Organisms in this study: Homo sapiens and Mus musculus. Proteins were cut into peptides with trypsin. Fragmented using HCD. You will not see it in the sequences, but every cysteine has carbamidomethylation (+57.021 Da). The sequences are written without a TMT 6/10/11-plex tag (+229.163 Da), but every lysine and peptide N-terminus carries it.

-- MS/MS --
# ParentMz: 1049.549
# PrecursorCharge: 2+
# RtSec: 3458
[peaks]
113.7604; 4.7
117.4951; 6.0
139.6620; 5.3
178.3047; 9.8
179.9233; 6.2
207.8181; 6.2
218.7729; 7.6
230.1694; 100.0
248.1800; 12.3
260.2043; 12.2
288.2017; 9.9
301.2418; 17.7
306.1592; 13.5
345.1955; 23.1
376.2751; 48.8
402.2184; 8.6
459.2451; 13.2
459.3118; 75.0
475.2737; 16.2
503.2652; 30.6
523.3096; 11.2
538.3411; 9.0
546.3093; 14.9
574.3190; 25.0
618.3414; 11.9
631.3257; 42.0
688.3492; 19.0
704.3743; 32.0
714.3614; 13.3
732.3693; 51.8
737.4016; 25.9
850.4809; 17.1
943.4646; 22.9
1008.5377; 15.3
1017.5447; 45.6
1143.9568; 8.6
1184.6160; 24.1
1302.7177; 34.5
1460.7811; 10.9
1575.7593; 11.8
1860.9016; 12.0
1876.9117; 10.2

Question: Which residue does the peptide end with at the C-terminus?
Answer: K (lysine).

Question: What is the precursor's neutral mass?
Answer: Taking the proton mass 1.00728 off the m/z and then multiplying by 2 gives 2097.083 Da.

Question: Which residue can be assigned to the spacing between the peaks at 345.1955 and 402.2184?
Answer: Subtraction gives 57.0229, which matches the residue mass of glycine (G) (57.0215).

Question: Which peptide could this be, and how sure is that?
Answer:
1) DGTAGTPNLQLYDM[+15.9949]K, probability 0.99

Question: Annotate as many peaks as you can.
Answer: 230.1694 (tag ion), 345.1955 (b1), 376.2751 (y1), 402.2184 (b2), 459.3118 (y2-CH4SO), 475.2737 (a3), 503.2652 (b3), 523.3096 (y2), 631.3257 (b5), 704.3743 (a6), 714.3614 (b6-H2O), 732.3693 (b6), 737.4016 (y4-CH4SO), 850.4809 (y5-CH4SO), 943.4646 (b8), 1017.5447 (prec-CH4SO^2), 1184.6160 (b10), 1302.7177 (y9-CH4SO), 1575.7593 (b13)

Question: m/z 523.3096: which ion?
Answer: For m/z 523.3096, the assignment is y2: the last 2 residues (MK), charge 1+.

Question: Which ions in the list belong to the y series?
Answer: y1 and y2.

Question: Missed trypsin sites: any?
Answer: Zero.

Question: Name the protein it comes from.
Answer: Eukaryotic translation initiation factor 2A (Eif2a, Q8BJW6, Mus musculus), residues 101 to 115.